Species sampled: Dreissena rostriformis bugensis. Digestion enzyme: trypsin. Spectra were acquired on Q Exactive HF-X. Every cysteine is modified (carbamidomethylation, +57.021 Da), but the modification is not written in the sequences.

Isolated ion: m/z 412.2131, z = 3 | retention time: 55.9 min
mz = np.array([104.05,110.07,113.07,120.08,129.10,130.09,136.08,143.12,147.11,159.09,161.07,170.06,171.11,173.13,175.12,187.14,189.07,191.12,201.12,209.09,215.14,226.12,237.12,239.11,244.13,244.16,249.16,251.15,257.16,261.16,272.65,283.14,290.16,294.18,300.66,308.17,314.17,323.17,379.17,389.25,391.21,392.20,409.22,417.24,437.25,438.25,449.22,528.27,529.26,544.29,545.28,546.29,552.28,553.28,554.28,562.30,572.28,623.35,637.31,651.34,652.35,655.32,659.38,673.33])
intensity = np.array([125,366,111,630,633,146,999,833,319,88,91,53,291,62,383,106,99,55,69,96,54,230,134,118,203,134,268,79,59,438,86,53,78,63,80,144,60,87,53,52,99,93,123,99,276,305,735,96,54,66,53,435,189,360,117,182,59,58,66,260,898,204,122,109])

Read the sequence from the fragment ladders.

The precursor ion (m/z 412.2131, charge 3+) has a neutral mass of 1233.617 Da.

y series, C-terminal residue first, counted from water plus a proton (19.018):
y1 147.11: +128.09 = K
y2 261.16: +114.05 = N
y3 392.20: +131.04 = M
y4 449.22: +57.02 = G
y5 562.30: +113.08 = L/I
End of the y ladder to MH+: 672.32 = an open gap

From a start of one proton (1.007), the b ions read from the N-terminal end:
b2 171.11: +170.10 = a gap consistent with A + V, or G + L/I
b3 308.17: +137.06 = H
b4 409.22: +101.05 = T
b5 572.28: +163.06 = Y
b6 673.33: +101.05 = T

Result: [170.10 Da]HTYTLGMNK, incomplete where a mass is shown. Leu and Ile weigh the same, so both are written L.

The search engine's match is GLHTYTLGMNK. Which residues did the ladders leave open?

GL weighs 170.106, for the gap of 170.10.
Its calculated mass is 1233.618 Da, and the precursor gives 1233.617.

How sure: 99%
Fragment annotation: 136.08 = imm. Y, 143.12 = a2, 449.22 = y4, 129.10 = y1-H2O, 261.16 = y2, 110.07 = imm. H, 147.11 = y1, 171.11 = b2, 655.32 = b6-H2O, 244.13 = y2-NH3, 562.30 = y5, 130.09 = y1-NH3, 308.17 = b3, 104.05 = imm. M, 409.22 = b4, 239.11 = internal-HT, 554.28 = b5-H2O, 673.33 = b6, 187.14 = internal-TL-CO, 189.07 = internal-GM, 391.21 = b4-H2O, 392.20 = y3, 161.07 = internal-GM-CO, 323.17 = y6-H2O²⁺, 251.15 = internal-LH, 290.16 = b3-H2O, 544.29 = a5, 572.28 = b5, 215.14 = internal-TL, 545.28 = y5-NH3